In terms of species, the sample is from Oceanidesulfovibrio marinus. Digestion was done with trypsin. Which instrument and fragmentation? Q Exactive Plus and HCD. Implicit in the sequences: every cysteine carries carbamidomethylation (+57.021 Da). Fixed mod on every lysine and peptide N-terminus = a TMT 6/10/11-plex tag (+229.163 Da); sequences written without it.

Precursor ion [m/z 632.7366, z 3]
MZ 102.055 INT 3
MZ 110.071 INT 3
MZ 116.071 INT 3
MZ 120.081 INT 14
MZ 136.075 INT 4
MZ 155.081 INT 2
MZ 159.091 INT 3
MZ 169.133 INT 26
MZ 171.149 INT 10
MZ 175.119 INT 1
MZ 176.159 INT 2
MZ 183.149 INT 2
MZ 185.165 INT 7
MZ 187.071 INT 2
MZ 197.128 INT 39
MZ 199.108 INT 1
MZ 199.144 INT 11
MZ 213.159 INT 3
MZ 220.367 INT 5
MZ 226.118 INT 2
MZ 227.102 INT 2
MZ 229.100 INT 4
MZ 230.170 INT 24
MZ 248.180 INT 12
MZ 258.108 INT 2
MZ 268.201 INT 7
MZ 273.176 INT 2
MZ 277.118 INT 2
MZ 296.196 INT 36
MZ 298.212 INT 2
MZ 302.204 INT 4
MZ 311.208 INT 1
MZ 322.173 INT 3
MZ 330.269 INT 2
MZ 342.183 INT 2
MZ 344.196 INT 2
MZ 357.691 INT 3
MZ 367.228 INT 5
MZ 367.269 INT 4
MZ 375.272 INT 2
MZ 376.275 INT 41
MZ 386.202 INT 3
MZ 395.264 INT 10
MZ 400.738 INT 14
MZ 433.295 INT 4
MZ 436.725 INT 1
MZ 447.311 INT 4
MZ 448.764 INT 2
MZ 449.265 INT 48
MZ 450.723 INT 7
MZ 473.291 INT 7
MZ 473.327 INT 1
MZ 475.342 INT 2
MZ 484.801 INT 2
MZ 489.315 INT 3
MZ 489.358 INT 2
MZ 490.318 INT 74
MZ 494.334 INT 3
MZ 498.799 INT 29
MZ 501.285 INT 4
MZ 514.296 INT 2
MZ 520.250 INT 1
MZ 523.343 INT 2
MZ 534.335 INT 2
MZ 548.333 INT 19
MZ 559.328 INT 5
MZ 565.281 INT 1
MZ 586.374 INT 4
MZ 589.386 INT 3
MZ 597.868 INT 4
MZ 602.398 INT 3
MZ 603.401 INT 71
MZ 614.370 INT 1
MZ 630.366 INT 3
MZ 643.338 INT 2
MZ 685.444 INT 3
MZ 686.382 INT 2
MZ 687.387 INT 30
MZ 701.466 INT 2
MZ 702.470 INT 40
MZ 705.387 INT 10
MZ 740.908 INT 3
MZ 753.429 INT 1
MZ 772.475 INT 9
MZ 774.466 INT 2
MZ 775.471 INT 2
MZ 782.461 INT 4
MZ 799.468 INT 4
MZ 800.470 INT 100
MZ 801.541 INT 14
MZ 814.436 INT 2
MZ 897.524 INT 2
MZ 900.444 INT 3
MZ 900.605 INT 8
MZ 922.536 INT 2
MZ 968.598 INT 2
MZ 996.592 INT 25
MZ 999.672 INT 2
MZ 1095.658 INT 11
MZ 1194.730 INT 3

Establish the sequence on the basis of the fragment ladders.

The precursor at m/z 632.7366, charge 3+, has a neutral mass of 1895.188 Da.

We read the y series from the C-terminus, starting from water plus a proton (19.018):
y1 376.275: +357.257 = K(+229.16)
y2 490.318: +114.043 = N
y3 603.401: +113.083 = L/I
y4 702.470: +99.069 = V
y5 801.541: +99.071 = V
y6 900.605: +99.064 = V
y7 999.672: +99.067 = V
Subtracting the last y ion from MH+: 896.52 = a stretch that the mass alone does not identify

With a proton (1.007) as the starting point, the b ladder from the N-terminus reads:
b? 559.328: +558.321 = a stretch that the mass alone does not identify
b? 630.366: +71.038 = A
b? 687.387: +57.021 = G
b? 800.470: +113.083 = L/I
b? 897.524: +97.054 = P
b? 996.592: +99.068 = V
b? 1095.658: +99.066 = V
b? 1194.730: +99.072 = V

Result: [558.321]AGLPVVVVLNK, incomplete where a mass is shown. L = Leu or Ile.

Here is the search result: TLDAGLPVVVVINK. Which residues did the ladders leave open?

The gap of 558.321 is (tmt)-TLD, calculated 558.322.
Its calculated mass is 1895.186 Da, and the precursor gives 1895.188.

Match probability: 99%
Fragment annotation:
800.470	b6
490.318	y2
603.401	y3
376.275	y1
702.470	y4
197.128	int PV
296.196	int PVV
687.387	b5
169.133	int PV-CO
996.592	b8
230.170	cleaved tag
801.541	y5
1095.658	b9
199.144	int VV
395.264	int PVVV
171.149	int VV-CO
772.475	a6
900.605	y6
473.291	y2-NH3
185.165	int VI-CO
559.328	b3
782.461	b6-H2O
302.204	y3^2+
586.374	y3-NH3
213.159	int VI
1194.730	b10
685.444	y4-NH3
630.366	b4
494.334	int PVVVV
298.212	int VVV
187.071	int DA
897.524	b7
968.598	a8
999.672	y7